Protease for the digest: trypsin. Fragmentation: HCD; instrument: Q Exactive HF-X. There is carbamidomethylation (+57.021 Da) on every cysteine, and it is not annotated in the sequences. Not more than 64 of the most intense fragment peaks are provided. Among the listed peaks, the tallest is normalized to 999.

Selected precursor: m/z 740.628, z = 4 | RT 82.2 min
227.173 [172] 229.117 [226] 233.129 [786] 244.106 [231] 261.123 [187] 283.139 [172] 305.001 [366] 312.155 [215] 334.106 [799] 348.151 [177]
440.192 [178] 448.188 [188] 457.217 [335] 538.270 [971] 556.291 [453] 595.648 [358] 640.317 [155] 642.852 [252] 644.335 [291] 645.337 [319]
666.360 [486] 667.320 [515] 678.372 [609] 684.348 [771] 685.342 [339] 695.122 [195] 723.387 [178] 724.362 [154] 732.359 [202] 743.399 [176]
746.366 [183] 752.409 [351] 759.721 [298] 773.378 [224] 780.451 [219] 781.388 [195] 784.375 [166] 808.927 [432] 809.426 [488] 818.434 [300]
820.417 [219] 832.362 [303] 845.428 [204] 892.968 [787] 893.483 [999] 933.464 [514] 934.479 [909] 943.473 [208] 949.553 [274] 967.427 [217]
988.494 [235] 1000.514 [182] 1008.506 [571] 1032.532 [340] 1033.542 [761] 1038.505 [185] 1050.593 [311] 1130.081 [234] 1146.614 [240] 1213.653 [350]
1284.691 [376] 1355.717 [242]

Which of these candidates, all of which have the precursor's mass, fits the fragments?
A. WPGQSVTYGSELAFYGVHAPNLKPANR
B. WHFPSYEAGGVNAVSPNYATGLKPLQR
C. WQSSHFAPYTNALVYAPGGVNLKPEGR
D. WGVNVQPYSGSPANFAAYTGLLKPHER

Choose D, WGVNVQPYSGSPANFAAYTGLLKPHER.

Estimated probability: 99%
What each peak is: {"227.173": "internal-LL", "244.106": "b2", "261.123": "y4-NH3++", "283.139": "internal-PAN", "348.151": "internal-PYS", "440.192": "b4-NH3", "457.217": "b4", "538.270": "y4", "556.291": "b5", "595.648": "y16+++", "642.852": "y11++", "666.360": "y5", "667.320": "b6-NH3", "678.372": "y12++", "684.348": "b6", "743.399": "y13-NH3++", "781.388": "b7", "808.927": "y14++", "809.426": "y14++ isotope", "892.968": "y16++", "949.553": "y8", "1008.506": "y19++", "1050.593": "y9", "1130.081": "y21-NH3++", "1213.653": "y10", "1284.691": "y11", "1355.717": "y12"}